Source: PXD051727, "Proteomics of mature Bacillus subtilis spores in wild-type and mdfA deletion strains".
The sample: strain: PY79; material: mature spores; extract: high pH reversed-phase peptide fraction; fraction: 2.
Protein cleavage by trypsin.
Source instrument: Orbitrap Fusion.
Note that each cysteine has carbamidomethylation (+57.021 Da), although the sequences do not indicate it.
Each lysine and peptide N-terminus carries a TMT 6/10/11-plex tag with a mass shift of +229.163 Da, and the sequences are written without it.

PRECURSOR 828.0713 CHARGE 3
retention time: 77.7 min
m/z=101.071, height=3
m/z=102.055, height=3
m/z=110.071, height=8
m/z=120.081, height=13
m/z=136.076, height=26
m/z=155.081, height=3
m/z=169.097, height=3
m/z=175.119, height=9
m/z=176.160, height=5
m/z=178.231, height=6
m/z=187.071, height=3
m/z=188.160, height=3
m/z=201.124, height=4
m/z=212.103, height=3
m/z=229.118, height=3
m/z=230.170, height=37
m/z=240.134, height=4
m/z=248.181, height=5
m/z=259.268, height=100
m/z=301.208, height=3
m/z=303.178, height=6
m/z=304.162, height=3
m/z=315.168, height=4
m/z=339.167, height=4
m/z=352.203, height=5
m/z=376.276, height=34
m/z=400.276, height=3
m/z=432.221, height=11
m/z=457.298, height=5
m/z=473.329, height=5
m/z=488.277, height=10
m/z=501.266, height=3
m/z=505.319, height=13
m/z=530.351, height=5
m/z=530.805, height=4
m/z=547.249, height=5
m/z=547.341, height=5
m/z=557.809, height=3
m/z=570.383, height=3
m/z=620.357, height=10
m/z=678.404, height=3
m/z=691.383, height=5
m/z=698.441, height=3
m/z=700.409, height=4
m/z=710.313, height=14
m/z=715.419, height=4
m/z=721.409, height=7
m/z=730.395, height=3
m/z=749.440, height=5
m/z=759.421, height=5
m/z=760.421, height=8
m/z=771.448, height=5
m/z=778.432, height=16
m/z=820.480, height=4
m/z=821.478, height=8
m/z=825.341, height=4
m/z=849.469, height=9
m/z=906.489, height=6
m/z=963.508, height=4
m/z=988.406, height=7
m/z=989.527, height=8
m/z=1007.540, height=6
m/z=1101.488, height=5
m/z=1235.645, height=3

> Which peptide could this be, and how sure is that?
1) AVGYTGAGTVEFIYDYNEQR - 99%

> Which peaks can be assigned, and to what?
230.170 whole tag | 136.076 imm Y | 778.432 b6 | 120.081 imm F | 432.221 y3 | 620.357 b4 | 175.119 y1 | 849.469 b7 | 989.527 b9-H2O | 760.421 b6-H2O | 821.478 a7 | 721.409 b5 | 303.178 y2 | 906.489 b8 | 1007.540 b9 | 457.298 b3 | 102.055 imm E | 400.276 b2 | 301.208 b1 | 101.071 imm Q | 1235.645 b11

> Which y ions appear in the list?
y1, y2 and y3.